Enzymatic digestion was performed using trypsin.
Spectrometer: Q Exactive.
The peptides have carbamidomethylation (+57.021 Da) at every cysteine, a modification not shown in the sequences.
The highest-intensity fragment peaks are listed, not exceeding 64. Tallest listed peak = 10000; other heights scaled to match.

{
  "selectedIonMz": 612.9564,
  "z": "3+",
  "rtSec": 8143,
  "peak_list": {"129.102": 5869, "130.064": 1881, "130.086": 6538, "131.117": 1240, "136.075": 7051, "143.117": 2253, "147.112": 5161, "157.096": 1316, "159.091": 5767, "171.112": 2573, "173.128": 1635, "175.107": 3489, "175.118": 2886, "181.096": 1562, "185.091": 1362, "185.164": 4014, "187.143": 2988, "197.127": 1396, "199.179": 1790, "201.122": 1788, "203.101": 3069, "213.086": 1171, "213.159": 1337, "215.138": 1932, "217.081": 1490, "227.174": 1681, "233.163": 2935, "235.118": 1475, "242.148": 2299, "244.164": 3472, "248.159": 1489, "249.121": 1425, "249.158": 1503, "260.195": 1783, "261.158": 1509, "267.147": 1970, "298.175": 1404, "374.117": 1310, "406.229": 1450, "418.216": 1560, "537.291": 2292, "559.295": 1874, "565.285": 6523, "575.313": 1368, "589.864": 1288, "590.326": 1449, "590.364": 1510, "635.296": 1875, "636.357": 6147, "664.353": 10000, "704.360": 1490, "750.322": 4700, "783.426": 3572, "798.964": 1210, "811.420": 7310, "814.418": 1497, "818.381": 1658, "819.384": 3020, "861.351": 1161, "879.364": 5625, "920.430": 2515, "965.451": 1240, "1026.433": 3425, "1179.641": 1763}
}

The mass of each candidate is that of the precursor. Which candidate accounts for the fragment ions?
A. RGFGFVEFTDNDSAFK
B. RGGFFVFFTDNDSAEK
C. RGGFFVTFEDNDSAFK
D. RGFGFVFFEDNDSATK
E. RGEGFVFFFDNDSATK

Choice D (RGFGFVFFEDNDSATK). The number of matched b and y ions is 4 for A, 7 for B, 4 for C, 11 for D and 5 for E.

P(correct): 0.99
Ions assigned: 147.112 [y1]; 248.159 [y2]; 406.229 [y4]; 635.296 [y6]; 750.322 [y7]; 879.364 [y8]; 1026.433 [y9]; 418.216 [b4]; 565.285 [b5]; 664.353 [b6]; 811.420 [b7]; 129.102 [y1-H2O]; 130.086 [y1-NH3]; 861.351 [y8-H2O]; 537.291 [a5]; 636.357 [a6]; 783.426 [a7]
Probable second peptide in the scan: TTITEPHHIWPTLTDEEWIK, 4+, precursor 612.56. Ions: 203.101 [b2]; 260.195 [y2]; 575.313 [y4]; 704.360 [y5]; 819.384 [y6]; 920.430 [y7]